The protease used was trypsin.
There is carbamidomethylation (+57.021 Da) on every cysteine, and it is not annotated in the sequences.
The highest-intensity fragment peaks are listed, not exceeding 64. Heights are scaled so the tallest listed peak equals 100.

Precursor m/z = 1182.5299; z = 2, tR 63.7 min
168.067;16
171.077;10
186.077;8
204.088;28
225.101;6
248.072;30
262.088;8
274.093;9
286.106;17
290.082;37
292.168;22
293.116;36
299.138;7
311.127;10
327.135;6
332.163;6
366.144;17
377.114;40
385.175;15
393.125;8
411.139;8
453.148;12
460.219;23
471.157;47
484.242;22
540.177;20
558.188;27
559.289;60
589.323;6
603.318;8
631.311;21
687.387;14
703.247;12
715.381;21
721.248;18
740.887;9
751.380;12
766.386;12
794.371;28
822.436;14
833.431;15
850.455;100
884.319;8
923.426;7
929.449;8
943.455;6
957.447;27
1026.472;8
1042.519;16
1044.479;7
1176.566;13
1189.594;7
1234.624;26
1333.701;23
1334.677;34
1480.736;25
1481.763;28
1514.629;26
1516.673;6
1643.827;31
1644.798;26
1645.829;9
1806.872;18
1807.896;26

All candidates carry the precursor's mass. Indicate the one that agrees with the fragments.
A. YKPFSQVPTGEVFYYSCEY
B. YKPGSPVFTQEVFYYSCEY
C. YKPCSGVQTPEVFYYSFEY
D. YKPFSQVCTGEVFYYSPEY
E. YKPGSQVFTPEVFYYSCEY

Answer: A

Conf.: 99%
Fragment assignments: 311.127 [y2]; 471.157 [y3]; 558.188 [y4]; 721.248 [y5]; 884.319 [y6]; 1514.629 [y12]; 292.168 [b2]; 751.380 [b6]; 850.455 [b7]; 1234.624 [b11]; 1333.701 [b12]; 1480.736 [b13]; 740.887 [b13++]; 1643.827 [b14]; 1806.872 [b15]; 293.116 [y2-H2O]; 453.148 [y3-H2O]; 540.177 [y4-H2O]; 703.247 [y5-H2O]; 833.431 [b7-NH3]; 248.072 [int. SC]; 262.088 [int. CE-CO]; 290.082 [int. CE]; 327.135 [int. YY]; 332.163 [int. PFS]; 377.114 [int. SCE]; 385.175 [int. PTGE]; 393.125 [int. YSC-H2O]; 411.139 [int. YSC]; 460.219 [int. PFSQ]; 484.242 [int. PTGEV]; 559.289 [int. PFSQV]; 631.311 [int. PTGEVF]